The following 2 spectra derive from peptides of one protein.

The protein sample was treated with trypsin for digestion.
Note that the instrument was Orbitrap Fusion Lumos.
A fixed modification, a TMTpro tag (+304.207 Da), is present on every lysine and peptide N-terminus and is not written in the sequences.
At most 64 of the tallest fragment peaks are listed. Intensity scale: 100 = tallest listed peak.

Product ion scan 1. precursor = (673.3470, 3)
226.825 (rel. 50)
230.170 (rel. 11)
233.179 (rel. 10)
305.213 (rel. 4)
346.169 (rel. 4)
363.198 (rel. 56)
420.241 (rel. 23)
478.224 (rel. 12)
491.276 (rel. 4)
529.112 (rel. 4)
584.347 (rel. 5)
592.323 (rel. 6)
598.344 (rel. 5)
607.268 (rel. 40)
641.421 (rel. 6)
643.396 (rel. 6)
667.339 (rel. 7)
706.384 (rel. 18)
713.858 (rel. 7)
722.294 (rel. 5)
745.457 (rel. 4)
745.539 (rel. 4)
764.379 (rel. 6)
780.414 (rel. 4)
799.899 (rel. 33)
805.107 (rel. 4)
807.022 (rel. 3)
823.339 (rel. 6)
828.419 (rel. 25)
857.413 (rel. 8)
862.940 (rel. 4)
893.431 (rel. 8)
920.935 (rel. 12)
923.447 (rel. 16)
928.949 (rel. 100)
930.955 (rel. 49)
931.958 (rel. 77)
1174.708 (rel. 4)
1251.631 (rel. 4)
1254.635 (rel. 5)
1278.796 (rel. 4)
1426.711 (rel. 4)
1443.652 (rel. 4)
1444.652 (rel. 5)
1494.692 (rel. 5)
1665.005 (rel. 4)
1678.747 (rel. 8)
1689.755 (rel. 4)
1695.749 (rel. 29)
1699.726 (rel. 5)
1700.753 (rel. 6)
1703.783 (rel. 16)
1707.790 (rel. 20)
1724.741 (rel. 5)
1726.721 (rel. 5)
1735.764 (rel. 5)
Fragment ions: {"363.198": "y3 +STR", "478.224": "y4 +D", "607.268": "y5 +E", "722.294": "y6 +D", "823.339": "y7 +T", "1426.711": "y10 +GNK", "713.858": "y10++", "764.379": "y11++ +T", "799.899": "y12++ +A", "420.241": "b1 +D", "491.276": "b2 +A", "592.323": "b3 +T", "598.344": "b6++ +GNK", "706.384": "b8++ +TD", "828.419": "b10++ +ED", "346.169": "y3-NH3", "862.940": "b11-H2O++", "667.339": "precursor-H2O+++", "305.213": "tag ion"}
Proposed sequence: DATGNKTDEDSTR
Est. probability: 99%

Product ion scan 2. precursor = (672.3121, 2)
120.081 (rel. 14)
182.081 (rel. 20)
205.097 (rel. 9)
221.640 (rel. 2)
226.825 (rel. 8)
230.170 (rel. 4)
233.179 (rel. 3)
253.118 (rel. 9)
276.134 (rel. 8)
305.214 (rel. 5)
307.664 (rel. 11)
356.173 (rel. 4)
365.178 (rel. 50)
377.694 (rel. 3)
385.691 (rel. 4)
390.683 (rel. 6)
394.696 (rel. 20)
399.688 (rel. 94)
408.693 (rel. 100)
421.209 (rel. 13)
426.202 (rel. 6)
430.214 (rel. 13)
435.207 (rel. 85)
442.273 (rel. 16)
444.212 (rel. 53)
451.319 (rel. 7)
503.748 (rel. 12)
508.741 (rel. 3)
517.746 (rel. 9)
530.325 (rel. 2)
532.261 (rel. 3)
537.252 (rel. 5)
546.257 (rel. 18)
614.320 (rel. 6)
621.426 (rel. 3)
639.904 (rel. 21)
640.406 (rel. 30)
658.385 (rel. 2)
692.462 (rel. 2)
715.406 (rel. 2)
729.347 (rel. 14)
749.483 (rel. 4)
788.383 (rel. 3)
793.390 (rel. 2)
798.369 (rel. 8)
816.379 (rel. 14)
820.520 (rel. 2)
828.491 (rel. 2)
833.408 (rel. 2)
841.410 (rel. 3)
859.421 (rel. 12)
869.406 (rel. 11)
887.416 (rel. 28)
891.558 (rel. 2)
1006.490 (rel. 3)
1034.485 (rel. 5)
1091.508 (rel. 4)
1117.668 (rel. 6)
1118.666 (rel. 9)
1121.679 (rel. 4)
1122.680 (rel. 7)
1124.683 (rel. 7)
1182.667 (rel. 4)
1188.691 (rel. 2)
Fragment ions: {"182.081": "y1 +Y", "253.118": "y2 +A", "442.273": "b1 +H", "614.320": "b3 +GD", "729.347": "b4 +D", "816.379": "b5 +S", "408.693": "b5++", "887.416": "b6 +A", "444.212": "b6++", "1034.485": "b7 +F", "517.746": "b7++", "1091.508": "b8 +G", "546.257": "b8++", "798.369": "b5-H2O", "399.688": "b5-H2O++", "869.406": "b6-H2O", "435.207": "b6-H2O++", "508.741": "b7-H2O++", "537.252": "b8-H2O++", "788.383": "a5", "859.421": "a6", "1006.490": "a7", "205.097": "internal-FG", "276.134": "internal-AFG", "120.081": "imm F", "305.214": "tag ion"}
Proposed sequence: HGDDSAFGAY
Est. probability: 99%

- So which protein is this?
  Major outer membrane protein (Bd0427, Q6MQN4).

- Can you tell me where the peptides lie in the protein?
  HGDDSAFGAY (76-85), DATGNKTDEDSTR (300-312).

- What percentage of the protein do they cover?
  Coverage by residue: 23 of 353 (7%).